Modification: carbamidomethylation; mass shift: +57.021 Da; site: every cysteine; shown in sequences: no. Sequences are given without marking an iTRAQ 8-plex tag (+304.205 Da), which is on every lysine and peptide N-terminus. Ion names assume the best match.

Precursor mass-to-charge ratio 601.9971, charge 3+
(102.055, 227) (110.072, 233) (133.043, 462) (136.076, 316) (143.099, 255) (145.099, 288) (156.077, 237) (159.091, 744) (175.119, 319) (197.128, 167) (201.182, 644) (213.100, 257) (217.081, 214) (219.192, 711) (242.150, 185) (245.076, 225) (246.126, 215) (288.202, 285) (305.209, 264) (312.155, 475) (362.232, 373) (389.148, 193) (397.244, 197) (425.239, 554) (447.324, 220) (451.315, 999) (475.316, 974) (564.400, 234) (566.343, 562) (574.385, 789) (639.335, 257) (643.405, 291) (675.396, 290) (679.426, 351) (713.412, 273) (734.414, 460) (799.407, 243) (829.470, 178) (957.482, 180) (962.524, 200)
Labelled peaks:
y1	451.315
b2	475.316
b3	574.385
y2	566.343
imm. C(cam)	133.043
b4	734.414
b1	362.232
y3	713.412
cleaved tag	305.209
imm. E	102.055
a2	447.324
b6	962.524
int CID	389.148
y5	957.482
Interpretation: GIVCIDEFDK
Probability: 0.99
Could also be: nothing close
Explained intensity: 42%
Bond coverage: 9 of 9
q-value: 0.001
Taxon: Penaeus vannamei
Observed mass: 1802.969 Da
Residues the ladder does not order: none

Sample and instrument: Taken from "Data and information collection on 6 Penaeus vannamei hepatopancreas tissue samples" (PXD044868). Sample source (organism): Penaeus vannamei. Sample conditions: material: hepatopancreas; treatment: white spot syndrome virus infection; time: 12 h post infection. The protease used was trypsin. What were the spectra measured on? Q Exactive HF.